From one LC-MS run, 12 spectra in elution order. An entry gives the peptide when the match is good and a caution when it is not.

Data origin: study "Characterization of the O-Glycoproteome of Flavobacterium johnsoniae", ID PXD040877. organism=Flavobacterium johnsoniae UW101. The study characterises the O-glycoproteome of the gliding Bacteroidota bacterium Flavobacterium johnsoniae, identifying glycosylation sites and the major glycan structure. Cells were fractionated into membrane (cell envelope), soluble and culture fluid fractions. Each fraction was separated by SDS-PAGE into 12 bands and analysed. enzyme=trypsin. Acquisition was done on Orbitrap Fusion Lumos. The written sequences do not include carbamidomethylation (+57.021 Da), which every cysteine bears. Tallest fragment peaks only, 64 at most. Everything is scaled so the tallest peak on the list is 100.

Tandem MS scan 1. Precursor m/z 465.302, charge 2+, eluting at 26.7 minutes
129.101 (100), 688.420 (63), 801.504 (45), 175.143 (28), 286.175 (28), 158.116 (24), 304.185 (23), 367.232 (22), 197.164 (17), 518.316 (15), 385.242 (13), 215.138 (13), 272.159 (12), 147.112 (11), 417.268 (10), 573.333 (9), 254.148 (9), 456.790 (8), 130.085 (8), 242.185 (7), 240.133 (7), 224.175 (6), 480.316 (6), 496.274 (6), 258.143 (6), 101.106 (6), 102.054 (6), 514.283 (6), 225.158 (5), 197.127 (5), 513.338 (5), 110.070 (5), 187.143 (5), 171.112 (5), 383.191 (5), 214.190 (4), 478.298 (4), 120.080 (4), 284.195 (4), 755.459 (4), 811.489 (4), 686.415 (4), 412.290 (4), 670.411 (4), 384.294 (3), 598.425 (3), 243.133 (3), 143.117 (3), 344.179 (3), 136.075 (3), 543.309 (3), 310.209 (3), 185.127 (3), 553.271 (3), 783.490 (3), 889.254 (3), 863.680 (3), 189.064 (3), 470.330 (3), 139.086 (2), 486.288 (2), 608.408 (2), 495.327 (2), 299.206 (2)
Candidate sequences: {"KLSLDIIK": "90%"}
PTMs: none; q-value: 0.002
Peak identities: {"101.106": "a1", "129.101": "y1-H2O", "130.085": "y1-NH3", "147.112": "y1", "214.190": "a2", "224.175": "b2-H2O", "225.158": "b2-NH3", "242.185": "b2", "456.790": "parent-NH3++", "670.411": "b6", "688.420": "y6", "783.490": "b7", "801.504": "y7"}

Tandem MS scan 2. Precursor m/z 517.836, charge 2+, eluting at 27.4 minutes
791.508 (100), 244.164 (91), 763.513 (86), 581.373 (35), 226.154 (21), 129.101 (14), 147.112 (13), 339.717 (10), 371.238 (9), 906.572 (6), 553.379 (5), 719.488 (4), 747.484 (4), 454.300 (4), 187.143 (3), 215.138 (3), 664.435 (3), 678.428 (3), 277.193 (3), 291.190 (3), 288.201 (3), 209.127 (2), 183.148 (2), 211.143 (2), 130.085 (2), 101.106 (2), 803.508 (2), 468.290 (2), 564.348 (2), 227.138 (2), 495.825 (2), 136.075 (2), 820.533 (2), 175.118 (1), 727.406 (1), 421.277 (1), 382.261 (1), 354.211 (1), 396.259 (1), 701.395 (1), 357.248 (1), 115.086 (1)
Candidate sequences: {"TLRPLPLPK": "99%"}
PTMs: none; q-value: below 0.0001
Peak identities: {"101.106": "immonium K", "129.101": "y1-H2O", "130.085": "y1-NH3", "147.112": "y1", "183.148": "int(PL-CO)", "187.143": "a2", "211.143": "int(PL)", "215.138": "b2", "226.154": "y2-H2O", "227.138": "y2-NH3", "244.164": "y2", "291.190": "b5++", "339.717": "b6++", "354.211": "b3-NH3", "357.248": "y3", "371.238": "b3", "396.259": "b7++", "421.277": "int(PLPL)", "454.300": "y4", "468.290": "b4", "553.379": "a5", "564.348": "b5-NH3", "581.373": "b5", "664.435": "y6", "678.428": "b6", "763.513": "a7", "791.508": "b7", "803.508": "y7-NH3", "820.533": "y7"}

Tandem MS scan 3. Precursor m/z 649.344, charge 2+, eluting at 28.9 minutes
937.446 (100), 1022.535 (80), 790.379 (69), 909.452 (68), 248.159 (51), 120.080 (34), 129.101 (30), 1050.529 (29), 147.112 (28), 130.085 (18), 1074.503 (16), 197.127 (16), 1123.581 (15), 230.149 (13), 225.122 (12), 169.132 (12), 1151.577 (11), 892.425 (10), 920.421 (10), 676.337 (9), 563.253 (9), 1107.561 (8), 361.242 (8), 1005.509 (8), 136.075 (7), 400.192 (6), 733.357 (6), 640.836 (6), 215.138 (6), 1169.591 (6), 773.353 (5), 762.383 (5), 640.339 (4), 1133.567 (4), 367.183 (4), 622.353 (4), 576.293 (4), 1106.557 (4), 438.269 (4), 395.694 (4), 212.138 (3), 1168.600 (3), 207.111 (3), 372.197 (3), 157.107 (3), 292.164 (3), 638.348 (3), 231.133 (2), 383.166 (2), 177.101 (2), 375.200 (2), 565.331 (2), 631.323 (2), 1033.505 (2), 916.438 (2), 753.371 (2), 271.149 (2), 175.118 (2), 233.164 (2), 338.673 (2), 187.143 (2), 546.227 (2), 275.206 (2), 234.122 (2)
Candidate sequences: {"RNEYLGGFITK": "99%"}
PTMs: none; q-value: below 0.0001
Peak identities: {"120.080": "immonium F", "129.101": "y1-H2O", "130.085": "y1-NH3", "136.075": "immonium Y", "147.112": "y1", "187.143": "int(IT-CO)", "197.127": "int(IT-H2O)", "215.138": "int(IT)", "230.149": "y2-H2O", "231.133": "y2-NH3", "248.159": "y2", "271.149": "b2", "338.673": "b5++", "361.242": "y3", "367.183": "b6++", "372.197": "a3", "375.200": "int(LGGF)", "383.166": "b3-NH3", "395.694": "b7++", "400.192": "b3", "546.227": "b4-NH3", "563.253": "b4", "565.331": "y5", "576.293": "b10++", "622.353": "y6", "640.339": "parent-H2O++", "640.836": "parent-NH3++", "676.337": "b5", "733.357": "b6", "762.383": "a7", "773.353": "b7-NH3", "790.379": "b7", "909.452": "a8", "920.421": "b8-NH3", "937.446": "b8", "1022.535": "a9", "1033.505": "b9-NH3", "1050.529": "b9", "1123.581": "y10-H2O", "1133.567": "b10-H2O", "1151.577": "b10"}

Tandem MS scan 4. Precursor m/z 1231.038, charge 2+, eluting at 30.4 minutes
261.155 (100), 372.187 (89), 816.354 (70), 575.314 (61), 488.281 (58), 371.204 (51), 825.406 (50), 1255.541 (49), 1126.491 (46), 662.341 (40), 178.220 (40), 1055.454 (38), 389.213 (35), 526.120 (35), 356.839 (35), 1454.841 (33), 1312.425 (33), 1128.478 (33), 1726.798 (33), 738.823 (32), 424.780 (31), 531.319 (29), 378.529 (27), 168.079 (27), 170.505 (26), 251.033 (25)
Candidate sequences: {"LPSGGQM[Oxidation]ELNYEADDYSSVQNK": "90%"}
PTMs: oxidation on M7; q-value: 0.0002
Peak identities: {"261.155": "y2", "371.204": "y3-H2O", "372.187": "y3-NH3", "389.213": "y3", "488.281": "y4", "575.314": "y5", "662.341": "y6", "816.354": "b8", "825.406": "y7", "1055.454": "y9", "1126.491": "y10", "1255.541": "y11"}

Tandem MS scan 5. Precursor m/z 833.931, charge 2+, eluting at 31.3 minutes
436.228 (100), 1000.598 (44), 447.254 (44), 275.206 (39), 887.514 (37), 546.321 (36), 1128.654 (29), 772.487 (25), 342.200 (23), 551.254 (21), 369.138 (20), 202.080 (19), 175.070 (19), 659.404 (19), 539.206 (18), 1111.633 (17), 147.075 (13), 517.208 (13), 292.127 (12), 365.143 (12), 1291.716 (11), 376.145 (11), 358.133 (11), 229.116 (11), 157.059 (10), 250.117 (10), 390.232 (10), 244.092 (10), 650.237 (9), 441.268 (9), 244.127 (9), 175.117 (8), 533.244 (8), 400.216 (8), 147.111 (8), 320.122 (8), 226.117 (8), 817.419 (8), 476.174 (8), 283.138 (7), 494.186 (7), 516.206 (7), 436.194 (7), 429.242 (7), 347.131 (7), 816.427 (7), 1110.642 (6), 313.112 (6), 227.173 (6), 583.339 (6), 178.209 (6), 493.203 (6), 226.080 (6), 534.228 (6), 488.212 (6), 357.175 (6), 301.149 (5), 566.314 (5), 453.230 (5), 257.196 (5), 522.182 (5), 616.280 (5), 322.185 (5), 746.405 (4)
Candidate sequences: {"SSSNYQIDLLVGDKK": "99%"}
PTMs: none; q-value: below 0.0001
Peak identities: {"147.075": "a2", "147.111": "y1", "157.059": "b2-H2O", "175.070": "b2", "202.080": "int(SN)", "227.173": "int(LL)", "229.116": "int(ID)", "244.092": "b3-H2O", "244.127": "int(DK)", "257.196": "y2-H2O", "275.206": "y2", "292.127": "int(YQ)", "301.149": "int(GDK)", "342.200": "int(IDL)", "347.131": "int(SNY-H2O)", "357.175": "int(QID)", "358.133": "b4-H2O", "365.143": "int(SNY)", "376.145": "b4", "390.232": "y3", "400.216": "int(VGDK)", "429.242": "y4-H2O", "441.268": "int(DLLV)", "447.254": "y4", "493.203": "int(SNYQ)", "522.182": "b5-NH3", "539.206": "b5", "546.321": "y5", "650.237": "b6-NH3", "659.404": "y6", "772.487": "y7", "887.514": "y8", "1000.598": "y9", "1110.642": "y10-H2O", "1111.633": "y10-NH3", "1128.654": "y10", "1291.716": "y11"}

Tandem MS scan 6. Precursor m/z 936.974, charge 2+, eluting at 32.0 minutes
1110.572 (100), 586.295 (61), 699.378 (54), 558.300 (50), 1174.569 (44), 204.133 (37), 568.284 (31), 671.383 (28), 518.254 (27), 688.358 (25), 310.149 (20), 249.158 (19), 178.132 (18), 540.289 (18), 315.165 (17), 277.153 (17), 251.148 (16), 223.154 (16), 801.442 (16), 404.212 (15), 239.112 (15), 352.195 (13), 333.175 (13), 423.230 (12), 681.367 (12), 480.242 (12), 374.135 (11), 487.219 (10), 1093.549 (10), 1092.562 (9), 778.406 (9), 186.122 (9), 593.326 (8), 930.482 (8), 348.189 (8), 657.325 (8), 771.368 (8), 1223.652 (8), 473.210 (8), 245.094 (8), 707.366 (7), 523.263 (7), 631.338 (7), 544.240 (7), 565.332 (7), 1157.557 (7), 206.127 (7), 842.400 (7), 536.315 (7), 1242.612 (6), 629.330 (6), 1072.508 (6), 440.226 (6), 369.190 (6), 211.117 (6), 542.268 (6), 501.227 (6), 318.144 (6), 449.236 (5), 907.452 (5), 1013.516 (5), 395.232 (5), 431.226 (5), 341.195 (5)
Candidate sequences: {"LYATHIPM[Oxidation]ELGINAEGK": "99%"}
PTMs: oxidation on M8; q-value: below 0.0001
Peak identities: {"186.122": "y2-H2O", "204.133": "y2", "211.117": "int(TH-CO)", "223.154": "int(HI-CO)", "239.112": "int(TH)", "245.094": "int(PM[Oxidation])", "249.158": "a2", "251.148": "int(HI)", "277.153": "b2", "310.149": "int(ATH)", "315.165": "y3-H2O", "333.175": "y3", "348.189": "b3", "352.195": "int(THI)", "374.135": "int(PM[Oxidation]E)", "404.212": "y4", "423.230": "int(ATHI)", "431.226": "b4-H2O", "449.236": "b4", "473.210": "int(YATH)", "487.219": "int(IPM[Oxidation]E)", "501.227": "y5-NH3", "518.254": "y5", "544.240": "int(PM[Oxidation]ELG)", "558.300": "a5", "568.284": "b5-H2O", "586.295": "b5", "631.338": "y6", "657.325": "int(PM[Oxidation]ELGI)", "671.383": "a6", "681.367": "b6-H2O", "688.358": "y7", "699.378": "b6", "801.442": "y8", "930.482": "y9", "1013.516": "y10-CH4SO", "1072.508": "b9", "1110.572": "y11-CH4SO", "1174.569": "y11", "1223.652": "y12-CH4SO", "1242.612": "b11"}

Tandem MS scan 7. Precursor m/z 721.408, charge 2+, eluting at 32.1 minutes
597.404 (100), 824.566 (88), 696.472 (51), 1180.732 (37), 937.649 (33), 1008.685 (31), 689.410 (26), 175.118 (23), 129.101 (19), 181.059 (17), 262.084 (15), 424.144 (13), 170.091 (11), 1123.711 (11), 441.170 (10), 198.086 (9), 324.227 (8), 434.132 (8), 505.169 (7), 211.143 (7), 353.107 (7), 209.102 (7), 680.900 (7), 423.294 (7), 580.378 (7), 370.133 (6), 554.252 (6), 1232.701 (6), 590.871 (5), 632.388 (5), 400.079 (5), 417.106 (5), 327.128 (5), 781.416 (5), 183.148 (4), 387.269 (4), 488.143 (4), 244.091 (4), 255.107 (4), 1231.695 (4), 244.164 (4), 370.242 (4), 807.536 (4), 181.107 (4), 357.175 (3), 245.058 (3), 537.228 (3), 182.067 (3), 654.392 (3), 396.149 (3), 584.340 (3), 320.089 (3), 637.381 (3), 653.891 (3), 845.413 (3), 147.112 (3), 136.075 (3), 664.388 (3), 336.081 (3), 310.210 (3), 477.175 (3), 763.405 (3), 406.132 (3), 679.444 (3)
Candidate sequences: {"NM[Oxidation]GDAIKVPIIVR": "99%"}
PTMs: oxidation on M2; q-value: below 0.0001
Peak identities: {"175.118": "y1", "183.148": "int(PI-CO)", "198.086": "b2-CH4SO", "211.143": "int(PI)", "244.091": "int(GDA)", "245.058": "b2-NH3", "255.107": "b3-CH4SO", "262.084": "b2", "310.210": "int(VPI)", "320.089": "int(M[Oxidation]GD)", "324.227": "int(PII)", "357.175": "int(GDAI)", "370.133": "b4-CH4SO", "370.242": "y3-NH3", "387.269": "y3", "417.106": "b4-NH3", "423.294": "int(VPII)", "434.132": "b4", "441.170": "b5-CH4SO", "477.175": "a5", "488.143": "b5-NH3", "505.169": "b5", "554.252": "b6-CH4SO", "580.378": "y5-NH3", "590.871": "y11++", "597.404": "y5", "632.388": "y12-CH4SO++", "664.388": "y12++", "679.444": "y6-NH3", "689.410": "parent-CH4SO++", "696.472": "y6", "781.416": "b8-CH4SO", "807.536": "y7-NH3", "824.566": "y7", "845.413": "b8", "937.649": "y8", "1008.685": "y9", "1123.711": "y10", "1180.732": "y11"}

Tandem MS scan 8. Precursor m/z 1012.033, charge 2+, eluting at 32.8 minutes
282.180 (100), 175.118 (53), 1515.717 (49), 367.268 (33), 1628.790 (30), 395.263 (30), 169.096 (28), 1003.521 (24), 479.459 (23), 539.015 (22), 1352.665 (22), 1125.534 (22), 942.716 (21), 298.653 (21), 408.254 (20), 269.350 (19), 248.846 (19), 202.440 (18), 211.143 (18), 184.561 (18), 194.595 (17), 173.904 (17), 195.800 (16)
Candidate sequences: {"IPAIIYNLNHQNTQIDR": "90%"}
PTMs: none; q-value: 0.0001
Peak identities: {"169.096": "int(PA)", "175.118": "y1", "211.143": "b2", "282.180": "b3", "367.268": "a4", "395.263": "b4", "1003.521": "parent-NH3++", "1125.534": "y9", "1352.665": "y11", "1515.717": "y12", "1628.790": "y13"}

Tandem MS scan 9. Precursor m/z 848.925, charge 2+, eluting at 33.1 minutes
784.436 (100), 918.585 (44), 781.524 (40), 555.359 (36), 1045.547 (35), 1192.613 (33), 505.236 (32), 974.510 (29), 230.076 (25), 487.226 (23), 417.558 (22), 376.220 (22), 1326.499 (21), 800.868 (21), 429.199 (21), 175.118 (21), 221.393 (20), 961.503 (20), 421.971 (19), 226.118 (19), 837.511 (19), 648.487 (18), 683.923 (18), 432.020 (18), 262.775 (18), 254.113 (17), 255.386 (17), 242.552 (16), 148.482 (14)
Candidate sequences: {"NDKFFAGIGIEEASAK": "90%"}
PTMs: none; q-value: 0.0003
Peak identities: {"230.076": "b2", "376.220": "y4", "429.199": "int(GIEE)", "487.226": "b4-H2O", "505.236": "b4", "974.510": "y10", "1045.547": "y11", "1192.613": "b11"}

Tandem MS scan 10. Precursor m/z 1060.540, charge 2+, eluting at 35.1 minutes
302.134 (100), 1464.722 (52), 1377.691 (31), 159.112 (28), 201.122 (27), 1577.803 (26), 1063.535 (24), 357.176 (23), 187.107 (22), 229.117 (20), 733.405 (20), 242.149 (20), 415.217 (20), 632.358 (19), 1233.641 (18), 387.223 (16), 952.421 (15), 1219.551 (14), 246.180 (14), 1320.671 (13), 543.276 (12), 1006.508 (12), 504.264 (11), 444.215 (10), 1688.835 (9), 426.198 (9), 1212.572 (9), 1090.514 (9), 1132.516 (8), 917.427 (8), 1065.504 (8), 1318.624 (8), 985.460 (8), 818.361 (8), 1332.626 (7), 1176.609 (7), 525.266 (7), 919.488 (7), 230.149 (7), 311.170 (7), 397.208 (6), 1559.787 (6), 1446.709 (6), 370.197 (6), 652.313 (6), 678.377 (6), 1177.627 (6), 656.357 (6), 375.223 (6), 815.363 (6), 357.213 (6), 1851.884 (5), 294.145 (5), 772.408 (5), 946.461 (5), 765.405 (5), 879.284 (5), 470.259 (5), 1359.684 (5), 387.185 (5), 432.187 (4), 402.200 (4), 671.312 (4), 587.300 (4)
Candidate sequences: {"SVDLQLSGSGLGSWTKEEVK": "99%"}
PTMs: none; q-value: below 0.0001
Peak identities: {"159.112": "a2", "187.107": "b2", "201.122": "int(LS)", "229.117": "int(DL)", "230.149": "int(TK)", "242.149": "int(LQ)", "246.180": "y2", "302.134": "b3", "357.176": "int(DLQ)", "357.213": "y3-H2O", "375.223": "y3", "387.185": "int(KEE)", "387.223": "a4", "397.208": "b4-H2O", "415.217": "b4", "432.187": "int(GSWT)", "470.259": "int(DLQL)", "504.264": "y4", "525.266": "b5-H2O", "543.276": "b5", "632.358": "y5", "656.357": "b6", "733.405": "y6", "919.488": "y7", "1006.508": "y8", "1063.535": "y9", "1176.609": "y10", "1233.641": "y11", "1320.671": "y12", "1359.684": "y13-H2O", "1377.691": "y13", "1446.709": "y14-H2O", "1464.722": "y14", "1559.787": "y15-H2O", "1577.803": "y15", "1688.835": "y16-NH3"}

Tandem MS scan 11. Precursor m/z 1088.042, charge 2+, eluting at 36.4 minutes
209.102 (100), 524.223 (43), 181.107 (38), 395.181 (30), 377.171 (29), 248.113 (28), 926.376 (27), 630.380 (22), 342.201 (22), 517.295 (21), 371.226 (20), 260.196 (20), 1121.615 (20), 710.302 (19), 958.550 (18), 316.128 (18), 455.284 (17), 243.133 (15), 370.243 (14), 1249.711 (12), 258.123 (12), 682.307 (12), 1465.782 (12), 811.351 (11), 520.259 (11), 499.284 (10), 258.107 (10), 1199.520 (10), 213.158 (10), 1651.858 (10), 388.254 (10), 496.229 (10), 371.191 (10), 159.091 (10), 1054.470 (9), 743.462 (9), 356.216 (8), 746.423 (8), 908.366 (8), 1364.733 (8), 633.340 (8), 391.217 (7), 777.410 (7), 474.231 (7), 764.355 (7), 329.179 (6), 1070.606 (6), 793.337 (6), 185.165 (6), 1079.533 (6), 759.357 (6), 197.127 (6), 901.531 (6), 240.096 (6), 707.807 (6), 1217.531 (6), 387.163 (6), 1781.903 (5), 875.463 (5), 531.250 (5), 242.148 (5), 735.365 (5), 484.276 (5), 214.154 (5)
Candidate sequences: {"HAWEWTDKYGGTILEQLK": "99%"}
PTMs: none; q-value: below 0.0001
Peak identities: {"159.091": "immonium W", "181.107": "a2", "209.102": "b2", "214.154": "int(QL-CO)", "240.096": "int(EQ-H2O)", "242.148": "int(QL)", "243.133": "int(LE)", "258.107": "int(EQ)", "258.123": "int(AW)", "260.196": "y2", "316.128": "int(WE)", "329.179": "int(GGTI)", "356.216": "int(ILE)", "370.243": "y3-H2O", "371.191": "int(LEQ)", "371.226": "y3-NH3", "377.171": "b3-H2O", "387.163": "int(AWE)", "388.254": "y3", "395.181": "b3", "484.276": "int(ILEQ)", "496.229": "a4", "499.284": "y4-H2O", "517.295": "y4", "524.223": "b4", "531.250": "int(WTDK)", "630.380": "y5", "682.307": "a5", "707.807": "b12-H2O++", "710.302": "b5", "743.462": "y6", "764.355": "b13-H2O++", "793.337": "b6-H2O", "811.351": "b6", "901.531": "y8", "908.366": "b7-H2O", "926.376": "b7", "958.550": "y9", "1054.470": "b8", "1079.533": "parent-NH3++", "1121.615": "y10", "1199.520": "b9-H2O", "1217.531": "b9", "1249.711": "y11", "1364.733": "y12", "1465.782": "y13", "1651.858": "y14"}

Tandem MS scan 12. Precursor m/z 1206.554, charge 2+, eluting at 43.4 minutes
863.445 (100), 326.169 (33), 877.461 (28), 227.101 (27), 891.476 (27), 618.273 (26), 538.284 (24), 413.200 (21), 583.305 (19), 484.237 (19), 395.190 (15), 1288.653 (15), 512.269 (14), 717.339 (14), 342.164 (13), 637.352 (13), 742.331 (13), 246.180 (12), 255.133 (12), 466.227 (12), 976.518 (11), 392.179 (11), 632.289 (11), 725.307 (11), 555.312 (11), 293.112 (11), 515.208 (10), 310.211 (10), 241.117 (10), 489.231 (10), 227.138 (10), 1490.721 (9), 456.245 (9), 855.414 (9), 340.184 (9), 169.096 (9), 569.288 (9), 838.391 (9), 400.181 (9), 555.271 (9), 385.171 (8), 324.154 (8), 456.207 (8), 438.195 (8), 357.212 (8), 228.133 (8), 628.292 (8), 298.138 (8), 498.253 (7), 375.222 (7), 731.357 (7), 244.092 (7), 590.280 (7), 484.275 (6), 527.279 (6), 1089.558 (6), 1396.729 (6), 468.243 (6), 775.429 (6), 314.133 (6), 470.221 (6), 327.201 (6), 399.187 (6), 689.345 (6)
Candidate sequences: {"GVDQLM[Oxidation]DEGVAQLFTLEM[Oxidation]NNR": "60%", "none of these": "40%"}
Peak identities: {"400.181": "b4", "1490.721": "y13-H2O"}